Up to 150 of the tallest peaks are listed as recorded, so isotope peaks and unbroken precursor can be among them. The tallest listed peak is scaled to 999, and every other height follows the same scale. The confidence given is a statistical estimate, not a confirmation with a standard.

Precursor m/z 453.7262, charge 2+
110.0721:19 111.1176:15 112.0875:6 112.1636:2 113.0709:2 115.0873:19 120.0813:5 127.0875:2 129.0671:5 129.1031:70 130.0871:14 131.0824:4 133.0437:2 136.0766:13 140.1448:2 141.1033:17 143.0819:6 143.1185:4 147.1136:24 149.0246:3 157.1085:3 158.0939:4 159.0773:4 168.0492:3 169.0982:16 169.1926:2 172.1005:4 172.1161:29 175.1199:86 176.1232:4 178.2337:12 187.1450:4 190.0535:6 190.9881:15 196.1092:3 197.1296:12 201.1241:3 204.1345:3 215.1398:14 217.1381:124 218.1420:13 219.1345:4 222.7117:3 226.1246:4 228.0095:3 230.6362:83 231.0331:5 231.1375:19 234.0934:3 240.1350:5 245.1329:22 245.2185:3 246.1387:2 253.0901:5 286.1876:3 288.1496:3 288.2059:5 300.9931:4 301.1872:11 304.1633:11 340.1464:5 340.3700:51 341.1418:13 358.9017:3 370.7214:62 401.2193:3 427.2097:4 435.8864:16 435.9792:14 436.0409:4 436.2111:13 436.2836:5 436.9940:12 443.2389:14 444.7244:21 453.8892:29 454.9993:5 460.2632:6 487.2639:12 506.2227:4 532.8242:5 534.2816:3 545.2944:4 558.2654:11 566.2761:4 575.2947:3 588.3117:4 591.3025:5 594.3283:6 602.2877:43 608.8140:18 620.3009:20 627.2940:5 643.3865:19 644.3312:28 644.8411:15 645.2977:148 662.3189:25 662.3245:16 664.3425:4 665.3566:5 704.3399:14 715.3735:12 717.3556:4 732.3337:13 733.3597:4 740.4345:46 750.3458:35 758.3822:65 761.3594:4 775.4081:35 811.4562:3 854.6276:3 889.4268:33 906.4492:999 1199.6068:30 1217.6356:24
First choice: MLSDRER
Probability: 95%
Modified residues: none
Elemental formula: C35H63N13O13S
Calculated mass: 905.4389 Da
Backbone bonds with an ion: 6 of 6
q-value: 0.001
Taxon: Mus musculus
Ions assigned:
mz,ion
112.0875,immonium R-NH3
157.1085,y1-H2O
158.0939,y1-NH3
175.1199,y1
176.1232,y1 isotope
217.1381,a2
218.1420,a2 isotope
245.1329,b2
246.1387,b2 isotope
288.1496,y4++
304.1633,y2
443.2389,y3-NH3
444.7244,precursor-H2O++
460.2632,y3
558.2654,y4-NH3
575.2947,y4
645.2977,y5-NH3
662.3189,y5
704.3399,a6
732.3337,b6
758.3822,y6-NH3
775.4081,y6
906.4492,precursor

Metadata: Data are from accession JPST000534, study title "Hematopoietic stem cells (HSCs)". In terms of species, the sample is from Mus musculus. Recorded for this sample: material: hematopoietic stem cells. Proteolysis was carried out with trypsin. The peptides were measured on Orbitrap Fusion Lumos.